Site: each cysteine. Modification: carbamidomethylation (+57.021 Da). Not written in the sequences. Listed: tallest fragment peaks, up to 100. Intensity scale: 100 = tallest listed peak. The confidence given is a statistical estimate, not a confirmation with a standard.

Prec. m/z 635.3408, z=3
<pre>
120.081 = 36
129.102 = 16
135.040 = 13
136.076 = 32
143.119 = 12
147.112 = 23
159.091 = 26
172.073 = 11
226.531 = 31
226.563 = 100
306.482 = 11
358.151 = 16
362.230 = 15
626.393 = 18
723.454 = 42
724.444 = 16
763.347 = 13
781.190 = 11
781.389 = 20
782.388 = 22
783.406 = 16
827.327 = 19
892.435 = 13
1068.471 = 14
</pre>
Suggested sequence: HIM[+15.9949]DGQELQLPPAILGR, probability 0.90
Share of listed intensity explained: 20%; Bond coverage: 4 of 16; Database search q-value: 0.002; Source protein: Peptidase M20 dimerisation domain-containing protein (FOMPIDRAFT_1021435, S8EL29); Neutral mass: 1903.001 Da; Stretches of unproven order: H1-E7, L8-Q9, P12-R17
Fragment annotation:
362.230 → y7++
626.393 → y6
723.454 → y7
827.327 → b7
1068.471 → b9

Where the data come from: The sample was obtained from Fomitopsis pinicola. The digest was prepared with trypsin. Recorded on Orbitrap Exploris 480.